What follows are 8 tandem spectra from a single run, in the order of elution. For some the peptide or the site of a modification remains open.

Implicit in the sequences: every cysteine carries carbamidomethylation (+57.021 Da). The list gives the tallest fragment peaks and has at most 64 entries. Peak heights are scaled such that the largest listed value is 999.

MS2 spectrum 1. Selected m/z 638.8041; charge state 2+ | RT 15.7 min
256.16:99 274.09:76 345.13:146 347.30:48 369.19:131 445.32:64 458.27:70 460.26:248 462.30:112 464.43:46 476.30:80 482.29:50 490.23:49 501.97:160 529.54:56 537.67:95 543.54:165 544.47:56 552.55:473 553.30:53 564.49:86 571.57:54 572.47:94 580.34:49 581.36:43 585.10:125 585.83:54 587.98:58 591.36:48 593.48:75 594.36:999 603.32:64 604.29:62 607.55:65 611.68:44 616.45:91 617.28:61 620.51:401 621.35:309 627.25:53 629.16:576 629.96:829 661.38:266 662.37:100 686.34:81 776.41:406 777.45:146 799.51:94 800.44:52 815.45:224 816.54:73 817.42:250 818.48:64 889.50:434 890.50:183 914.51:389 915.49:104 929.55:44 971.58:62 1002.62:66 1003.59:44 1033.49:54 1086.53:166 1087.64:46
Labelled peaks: y4-H2O = 345.13, b4 = 460.26, y5 = 462.30, y6 = 591.36, b11++ = 594.36, p-H2O++ = 629.96, b6 = 686.34, b7 = 815.45, b7 isotope = 816.54, y8 = 817.42, y8 isotope = 818.48, b8 = 914.51, b8 isotope = 915.49, b9 = 971.58, b10 = 1086.53, b10 isotope = 1087.64
Match: RTTTPEEVGDTA - almost certain, 99%
Calculated mass: 1275.5943 Da; Error: -0.5 ppm

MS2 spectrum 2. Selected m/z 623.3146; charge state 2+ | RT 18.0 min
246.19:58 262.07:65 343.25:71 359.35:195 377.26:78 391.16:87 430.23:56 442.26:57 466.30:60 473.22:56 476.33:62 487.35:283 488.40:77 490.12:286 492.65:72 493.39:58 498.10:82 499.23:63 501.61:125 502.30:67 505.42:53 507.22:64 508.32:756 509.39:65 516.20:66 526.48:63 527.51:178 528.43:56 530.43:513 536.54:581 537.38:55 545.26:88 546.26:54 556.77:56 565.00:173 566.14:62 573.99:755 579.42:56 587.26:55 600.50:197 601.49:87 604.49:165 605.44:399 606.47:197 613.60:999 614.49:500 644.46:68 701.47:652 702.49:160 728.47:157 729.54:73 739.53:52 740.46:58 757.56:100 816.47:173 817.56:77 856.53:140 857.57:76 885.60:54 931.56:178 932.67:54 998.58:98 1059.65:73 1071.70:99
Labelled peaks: y2 = 246.19, y3-H2O = 359.35, y3 = 377.26, b5 = 430.23, y8++ = 466.30, y4-H2O = 487.35, y4 = 505.42, y10++ = 530.43, b11++ = 536.54, b6 = 545.26, y11-H2O++ = 565.00, y11++ = 573.99, y5 = 604.49, y6 = 701.47, y6 isotope = 702.49, y7 = 816.47, y7 isotope = 817.56, y8 = 931.56, y8 isotope = 932.67, y10 = 1059.65, b11 = 1071.70
Match: VSGADDPVKMAR - almost certain, 99%
Calculated mass: 1244.6183 Da; Error: -2.9 ppm

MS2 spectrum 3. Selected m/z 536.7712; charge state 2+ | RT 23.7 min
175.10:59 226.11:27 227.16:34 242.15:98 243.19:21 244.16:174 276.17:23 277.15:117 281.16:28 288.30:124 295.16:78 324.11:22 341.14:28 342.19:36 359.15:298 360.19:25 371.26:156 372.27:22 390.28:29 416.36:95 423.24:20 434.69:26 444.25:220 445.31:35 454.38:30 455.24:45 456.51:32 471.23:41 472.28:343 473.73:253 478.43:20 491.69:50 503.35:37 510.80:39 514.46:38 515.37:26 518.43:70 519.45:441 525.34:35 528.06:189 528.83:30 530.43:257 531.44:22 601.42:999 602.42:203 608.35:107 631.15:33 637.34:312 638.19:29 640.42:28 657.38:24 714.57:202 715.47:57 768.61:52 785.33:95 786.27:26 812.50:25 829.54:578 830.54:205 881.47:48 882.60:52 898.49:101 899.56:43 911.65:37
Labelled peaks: y1 = 175.10, b2-H2O = 226.11, b2-NH3 = 227.16, b2 = 244.16, y2 = 288.30, b3-H2O = 341.14, b3-NH3 = 342.19, b3 = 359.15, b3 isotope = 360.19, y3 = 416.36, a4 = 444.25, b4-NH3 = 455.24, b4 = 472.28, b5-H2O = 525.34, p-H2O++ = 528.06, y4 = 530.43, y4 isotope = 531.44, y5 = 601.42, y5 isotope = 602.42, b6-NH3 = 640.42, b6 = 657.38, y6 = 714.57, y6 isotope = 715.47, b7 = 785.33, b7 isotope = 786.27, y7-NH3 = 812.50, y7 = 829.54, y7 isotope = 830.54, b8-NH3 = 881.47, b8 = 898.49, b8 isotope = 899.56
Match: DQDIANQIR - almost certain, 99%
Calculated mass: 1071.5309 Da; Error: -2.8 ppm

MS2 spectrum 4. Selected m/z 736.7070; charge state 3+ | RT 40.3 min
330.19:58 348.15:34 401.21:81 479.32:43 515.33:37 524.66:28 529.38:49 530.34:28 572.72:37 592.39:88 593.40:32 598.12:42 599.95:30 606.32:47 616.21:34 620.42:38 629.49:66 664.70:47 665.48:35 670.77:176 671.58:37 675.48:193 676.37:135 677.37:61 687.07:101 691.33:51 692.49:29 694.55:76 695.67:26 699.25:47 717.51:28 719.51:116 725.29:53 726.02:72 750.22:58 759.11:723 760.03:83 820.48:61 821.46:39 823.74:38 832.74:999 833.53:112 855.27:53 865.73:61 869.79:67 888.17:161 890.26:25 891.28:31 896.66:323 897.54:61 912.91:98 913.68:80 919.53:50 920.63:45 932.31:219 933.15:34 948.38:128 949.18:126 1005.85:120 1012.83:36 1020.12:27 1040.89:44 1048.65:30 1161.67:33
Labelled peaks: -
Match: unassigned

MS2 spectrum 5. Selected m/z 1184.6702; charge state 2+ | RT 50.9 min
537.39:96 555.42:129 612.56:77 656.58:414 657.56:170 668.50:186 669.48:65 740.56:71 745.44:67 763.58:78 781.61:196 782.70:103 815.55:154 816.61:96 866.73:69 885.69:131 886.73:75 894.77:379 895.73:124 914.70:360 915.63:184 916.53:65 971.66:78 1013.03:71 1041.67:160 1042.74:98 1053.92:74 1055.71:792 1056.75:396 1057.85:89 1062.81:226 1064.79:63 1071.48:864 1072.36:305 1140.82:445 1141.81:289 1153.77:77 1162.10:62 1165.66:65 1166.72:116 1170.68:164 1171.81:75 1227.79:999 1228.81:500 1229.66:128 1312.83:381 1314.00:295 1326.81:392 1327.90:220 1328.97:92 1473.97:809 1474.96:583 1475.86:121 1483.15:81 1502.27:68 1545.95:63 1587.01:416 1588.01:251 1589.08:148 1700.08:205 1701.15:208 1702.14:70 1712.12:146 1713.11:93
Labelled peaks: y5-H2O = 537.39, y5 = 555.42, y6 = 656.58, y6 isotope = 657.56, b6 = 668.50, b6 isotope = 669.48, b7-H2O = 763.58, b7 = 781.61, b7 isotope = 782.70, a8 = 866.73, y8 = 885.69, y8 isotope = 886.73, b8 = 894.77, b8 isotope = 895.73, y17++ = 914.70, b9 = 1041.67, b9 isotope = 1042.74, y10 = 1055.71, y10 isotope = 1056.75, y20++ = 1071.48, b10 = 1140.82, b10 isotope = 1141.81, y11-NH3 = 1153.77, y11 = 1170.68, y11 isotope = 1171.81, y12 = 1227.79, y12 isotope = 1228.81, b12 = 1312.83, b12 isotope = 1314.00, y13 = 1326.81, y13 isotope = 1327.90, y14 = 1473.97, y14 isotope = 1474.96, y15 = 1587.01, y15 isotope = 1588.01, y16 = 1700.08, y16 isotope = 1701.15, b16 = 1712.12, b16 isotope = 1713.11
Match: LLPSEKLIFVGDGINDTPVLAR isolated at M+1 - almost certain, 99%
Calculated mass: 2366.3209 Da

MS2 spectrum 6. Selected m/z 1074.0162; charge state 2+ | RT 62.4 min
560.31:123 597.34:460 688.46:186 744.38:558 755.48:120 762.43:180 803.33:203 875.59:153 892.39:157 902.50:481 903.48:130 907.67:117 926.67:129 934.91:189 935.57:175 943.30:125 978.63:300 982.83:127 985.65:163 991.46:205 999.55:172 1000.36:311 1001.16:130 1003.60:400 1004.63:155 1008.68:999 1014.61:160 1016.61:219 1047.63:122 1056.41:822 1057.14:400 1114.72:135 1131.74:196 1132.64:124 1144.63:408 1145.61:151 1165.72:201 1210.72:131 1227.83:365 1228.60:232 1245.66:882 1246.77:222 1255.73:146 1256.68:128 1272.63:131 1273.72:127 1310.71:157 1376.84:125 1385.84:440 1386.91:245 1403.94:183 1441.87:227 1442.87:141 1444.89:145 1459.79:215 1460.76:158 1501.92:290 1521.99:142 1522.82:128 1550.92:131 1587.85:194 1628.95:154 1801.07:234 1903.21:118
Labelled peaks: b5 = 560.31, b6 = 688.46, y7 = 762.43, b7 = 803.33, y8 = 875.59, b8 = 902.50, b8 isotope = 903.48, b9-NH3 = 999.55, y9 = 1003.60, y9 isotope = 1004.63, b9 = 1016.61, y10 = 1131.74, y10 isotope = 1132.64, b10 = 1144.63, b10 isotope = 1145.61, y11 = 1245.66, y11 isotope = 1246.77, b11-NH3 = 1255.73, b11-NH3 isotope = 1256.68, b11 = 1272.63, b11 isotope = 1273.72, b12 = 1385.84, b12 isotope = 1386.91, y13 = 1459.79, y13 isotope = 1460.76, y14 = 1587.85, b14 = 1628.95, b16 = 1801.07
Match: MSDLLQDVNQQLDQTANTL - almost certain, 99%
Calculated mass: 2146.0212 Da; Error: -1.6 ppm

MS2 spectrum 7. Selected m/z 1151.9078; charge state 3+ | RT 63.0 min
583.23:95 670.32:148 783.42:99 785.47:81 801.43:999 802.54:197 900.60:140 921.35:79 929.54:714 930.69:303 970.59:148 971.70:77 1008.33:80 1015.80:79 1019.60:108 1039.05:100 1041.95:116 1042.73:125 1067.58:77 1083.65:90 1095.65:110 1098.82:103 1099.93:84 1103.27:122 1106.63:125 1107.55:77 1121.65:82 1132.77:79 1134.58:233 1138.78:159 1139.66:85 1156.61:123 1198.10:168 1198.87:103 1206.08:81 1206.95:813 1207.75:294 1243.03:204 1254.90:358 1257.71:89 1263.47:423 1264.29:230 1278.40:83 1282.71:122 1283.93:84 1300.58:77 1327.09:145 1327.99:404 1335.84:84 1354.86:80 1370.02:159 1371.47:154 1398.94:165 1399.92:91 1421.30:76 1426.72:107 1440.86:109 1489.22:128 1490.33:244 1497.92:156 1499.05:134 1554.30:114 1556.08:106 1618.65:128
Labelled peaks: y7-H2O = 783.42, b7 = 785.47, y7 = 801.43, y7 isotope = 802.54, y8 = 929.54, y8 isotope = 930.69, b9 = 970.59, b9 isotope = 971.70, b19-H2O++ = 1019.60, y18++ = 1041.95, y9 = 1042.73, b11 = 1156.61, b22++ = 1206.95, y22++ = 1243.03, b23++ = 1263.47, y23++ = 1278.40, y12 = 1398.94, y12 isotope = 1399.92, b29++ = 1618.65
Match: PETIDQTNASVSQSQQDLIDQLLKPEVQESL - highly likely, 90%
Calculated mass: 3452.7159 Da; Error: -4.1 ppm

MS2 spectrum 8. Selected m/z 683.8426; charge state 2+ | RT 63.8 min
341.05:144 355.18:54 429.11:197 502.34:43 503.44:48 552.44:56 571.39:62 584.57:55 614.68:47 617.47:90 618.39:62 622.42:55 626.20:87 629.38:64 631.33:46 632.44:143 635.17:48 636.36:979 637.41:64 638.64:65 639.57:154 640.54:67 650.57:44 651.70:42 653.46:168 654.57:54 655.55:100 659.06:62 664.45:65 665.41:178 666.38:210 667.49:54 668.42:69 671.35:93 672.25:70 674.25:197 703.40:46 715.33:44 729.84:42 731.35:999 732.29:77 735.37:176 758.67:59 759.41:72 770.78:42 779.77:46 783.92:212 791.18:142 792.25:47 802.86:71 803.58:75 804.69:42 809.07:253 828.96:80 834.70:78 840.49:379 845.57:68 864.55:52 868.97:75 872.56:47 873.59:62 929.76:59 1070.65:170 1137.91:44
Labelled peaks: b4 = 503.44, b5 = 632.44, y5 = 636.36, y5 isotope = 637.41, b6 = 731.35, b6 isotope = 732.29, y6 = 735.37, y7 = 864.55, b9 = 1070.65
Match: LFEIEVPEIYD - more likely than not, 65% or something else - less likely, 35%

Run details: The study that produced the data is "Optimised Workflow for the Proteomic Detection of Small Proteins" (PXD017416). This one is from Bacillus subtilis subsp. subtilis str. 168. Conditions of this sample: strain: 168 trp+; material: cells (intracellular proteins); extract: Arg-C digest; method: LTQ Orbitrap Elite, CID. These are CID spectra. The fragment scans are low resolution (about ±0.5 m/z).